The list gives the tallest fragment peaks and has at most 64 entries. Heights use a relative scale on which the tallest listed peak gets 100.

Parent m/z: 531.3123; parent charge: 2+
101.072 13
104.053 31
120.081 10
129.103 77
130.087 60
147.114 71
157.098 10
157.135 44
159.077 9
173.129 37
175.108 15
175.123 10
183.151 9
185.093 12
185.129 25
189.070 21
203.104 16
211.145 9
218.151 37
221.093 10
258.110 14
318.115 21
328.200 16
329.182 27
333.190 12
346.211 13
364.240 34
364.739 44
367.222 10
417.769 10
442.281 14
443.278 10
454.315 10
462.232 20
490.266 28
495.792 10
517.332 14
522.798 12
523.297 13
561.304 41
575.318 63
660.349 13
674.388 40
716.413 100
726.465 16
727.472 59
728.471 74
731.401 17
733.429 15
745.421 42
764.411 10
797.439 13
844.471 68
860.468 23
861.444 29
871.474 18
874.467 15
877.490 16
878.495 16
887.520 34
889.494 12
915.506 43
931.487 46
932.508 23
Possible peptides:
1. ALIRFDQAK (secure)
Modified residues: none
Elemental formula: C48H80N14O13
Precursor mass error: +6.7 ppm
Backbone bonds with an ion: 7 of 8
Source protein: Aspartyl/glutamyl-tRNA(Asn/Gln) amidotransferase subunit B (gatB, A0A8S0WQ50)
Position in protein: 339-347
Observed mass: 1060.610 Da
Fragment assignments:
101.072 13 immonium Q
104.053 31 none
120.081 10 immonium F
129.103 77 y1-H2O
130.087 60 y1-NH3
147.114 71 y1
157.098 10 none
157.135 44 a2
159.077 9 none
173.129 37 none
175.108 15 none
175.123 10 none
183.151 9 none
185.093 12 none
185.129 25 b2
189.070 21 none
203.104 16 none
211.145 9 none
218.151 37 y2
221.093 10 none
258.110 14 none
318.115 21 none
328.200 16 y3-H2O
329.182 27 y3-NH3
333.190 12 none
346.211 13 y3
364.240 34 none
364.739 44 none
367.222 10 none
417.769 10 none
442.281 14 none
443.278 10 none
454.315 10 b4
462.232 20 none
490.266 28 none
495.792 10 y8++
517.332 14 none
522.798 12 p-NH3++
523.297 13 p-NH3++ iso1
561.304 41 none
575.318 63 none
660.349 13 none
674.388 40 none
716.413 100 b6
726.465 16 none
727.472 59 none
728.471 74 none
731.401 17 none
733.429 15 none
745.421 42 none
764.411 10 y6
797.439 13 none
844.471 68 b7
860.468 23 y7-NH3
861.444 29 none
871.474 18 none
874.467 15 none
877.490 16 y7
878.495 16 y7 iso1
887.520 34 a8
889.494 12 none
915.506 43 b8
931.487 46 none
932.508 23 none
Likely also present: MGEAVLESAR (2+, m/z 531.77): b2 at 189.070 | b3 at 318.115 | y3 at 333.190 | y4 at 462.232 | y5 at 575.318 | y6 at 674.388 | y7 at 745.421 | y8 at 874.467 | y9 at 931.487

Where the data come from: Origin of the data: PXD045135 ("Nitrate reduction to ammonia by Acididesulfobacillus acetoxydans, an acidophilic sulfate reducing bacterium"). Species sampled: Acididesulfobacillus acetoxydans. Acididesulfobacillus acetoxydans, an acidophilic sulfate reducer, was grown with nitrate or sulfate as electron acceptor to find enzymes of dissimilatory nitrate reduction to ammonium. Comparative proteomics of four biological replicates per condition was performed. Conditions of this sample: strain: DSM 29876; material: cells; medium: anoxic basal medium with glycerol and yeast extract; time: mid-exponential phase; treatment: nitrate as electron acceptor (20 mM nitrate). Protease: trypsin. Acquired on Orbitrap Exploris 480 with HCD.